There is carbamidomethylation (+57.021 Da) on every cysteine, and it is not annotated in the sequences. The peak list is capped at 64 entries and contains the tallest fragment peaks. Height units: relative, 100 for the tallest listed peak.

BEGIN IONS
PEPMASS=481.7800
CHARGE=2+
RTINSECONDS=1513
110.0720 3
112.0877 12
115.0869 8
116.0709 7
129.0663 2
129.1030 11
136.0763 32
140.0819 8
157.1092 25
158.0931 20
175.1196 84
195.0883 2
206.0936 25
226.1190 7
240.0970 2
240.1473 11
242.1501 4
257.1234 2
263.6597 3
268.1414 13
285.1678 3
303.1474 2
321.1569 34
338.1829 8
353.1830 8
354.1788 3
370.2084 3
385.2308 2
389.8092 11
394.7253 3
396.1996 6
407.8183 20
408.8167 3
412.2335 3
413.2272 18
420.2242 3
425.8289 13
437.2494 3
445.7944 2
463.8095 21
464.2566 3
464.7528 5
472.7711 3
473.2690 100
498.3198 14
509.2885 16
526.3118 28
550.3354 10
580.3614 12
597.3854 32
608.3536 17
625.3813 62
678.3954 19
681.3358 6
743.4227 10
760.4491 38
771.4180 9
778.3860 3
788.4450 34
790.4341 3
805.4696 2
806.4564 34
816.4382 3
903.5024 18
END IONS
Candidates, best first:
1. RQQLVYR	0.99
PTMs: none
Calculated monoisotopic mass: 961.5457 Da
Precursor mass error: -0.3 ppm
From protein: tRNA (guanine-N(7)-)-methyltransferase non-catalytic subunit WDR4 (WDR4, P57081)
Position in protein: 277-283
Taxon: Homo sapiens
Observed mass: 961.545 Da
Labelled peaks: imm R-NH3 112.0877; imm Y 136.0763; y1-H2O 157.1092; y1-NH3 158.0931; y1 175.1196; int QL 242.1501; int QQ 257.1234; b4++ 263.6597; b2-NH3 268.1414; b2 285.1678; y2-NH3 321.1569; y2 338.1829; int QQL 370.2084; a3 385.2308; b6++ 394.7253; b3-NH3 396.1996; b3 413.2272; y3-NH3 420.2242; y3 437.2494; precursor-NH3++ 473.2690; a4 498.3198; b4-NH3 509.2885; b4 526.3118; y4 550.3354; a5 597.3854; b5-NH3 608.3536; b5 625.3813; y5 678.3954; a6 760.4491; b6-NH3 771.4180; b6 788.4450; y6 806.4564

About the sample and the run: Sample: Homo sapiens. Proteins were proteolysed with trypsin. Acquired with HCD fragmentation.